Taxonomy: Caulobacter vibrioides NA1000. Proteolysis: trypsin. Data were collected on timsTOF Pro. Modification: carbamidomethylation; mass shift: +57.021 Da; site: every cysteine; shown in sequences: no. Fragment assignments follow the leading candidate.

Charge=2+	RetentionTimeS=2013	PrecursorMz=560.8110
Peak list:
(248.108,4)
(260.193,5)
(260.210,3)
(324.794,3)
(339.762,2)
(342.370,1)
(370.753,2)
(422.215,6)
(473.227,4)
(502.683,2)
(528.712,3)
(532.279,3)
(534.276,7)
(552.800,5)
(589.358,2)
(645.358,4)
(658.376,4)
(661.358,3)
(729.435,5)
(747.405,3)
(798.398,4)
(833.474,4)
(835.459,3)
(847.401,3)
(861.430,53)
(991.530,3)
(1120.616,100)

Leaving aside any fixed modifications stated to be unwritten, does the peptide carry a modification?
Negative.

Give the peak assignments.
260.193 y2; 589.358 y5; 833.474 y7; 532.279 b4; 645.358 b5; 861.430 b7; 422.215 b7-H2O²⁺; 1120.616 precursor

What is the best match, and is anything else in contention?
{"RMLMLTDIK": "95%"}

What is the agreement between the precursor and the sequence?
The error is -6.2 ppm relative to the theoretical m/z of 560.8145.

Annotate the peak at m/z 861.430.
Ion b7 is the peak at m/z 861.430: the first 7 residues (RMLMLTD), charge 1+.